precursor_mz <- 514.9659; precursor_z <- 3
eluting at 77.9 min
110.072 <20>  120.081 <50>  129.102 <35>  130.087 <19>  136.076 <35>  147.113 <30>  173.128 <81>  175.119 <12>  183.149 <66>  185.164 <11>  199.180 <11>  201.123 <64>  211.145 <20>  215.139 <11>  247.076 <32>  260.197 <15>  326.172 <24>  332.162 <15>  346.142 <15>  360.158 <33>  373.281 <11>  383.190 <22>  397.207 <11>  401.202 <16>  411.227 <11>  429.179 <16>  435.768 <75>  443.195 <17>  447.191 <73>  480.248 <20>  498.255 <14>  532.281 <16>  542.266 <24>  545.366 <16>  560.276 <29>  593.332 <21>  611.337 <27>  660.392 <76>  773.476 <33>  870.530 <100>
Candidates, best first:
- TVMDIIPIDATLIK (prob. 0.99)
Mods: none | Molecular formula: C70H123N15O21S | Calculated mass: 1541.8739 Da | Error: +1.3 ppm | Intensity explained: 81% | Residues whose order the peaks leave open: T1-V2, A10-T11
Identified fragments: 147.113 y1+ | 260.197 y2+ | 373.281 y3+ | 545.366 y5+ | 660.392 y6+ | 773.476 y7+ | 870.530 y8+ | 435.768 y8++ | 201.123 b2+ | 332.162 b3+ | 447.191 b4+ | 560.276 b5+ | 129.102 y1-H2O+ | 130.087 y1-NH3+ | 429.179 b4-H2O+ | 542.266 b5-H2O+ | 173.128 a2+ | 532.281 a5+ | 183.149 int. IP-CO | 211.145 int. IP | 215.139 int. TL | 247.076 int. MD | 326.172 int. PID | 346.142 int. VMD | 360.158 int. MDI | 397.207 int. PIDA | 401.202 int. IDAT | 498.255 int. PIDAT | 611.337 int. PIDATL

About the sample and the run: Source organism: Maribacter sp. MAR_2009_72. The sample: strain: MAR_2009_72 (DSM 29384); material: cells; medium: HaHa_100V with 0.3 g/L casamino acids; treatment: galactose; dose: 2 g/L; time: harvest at OD600 0.25. Digest: trypsin. Fragment spectra were generated by HCD and measured on Q Exactive HF.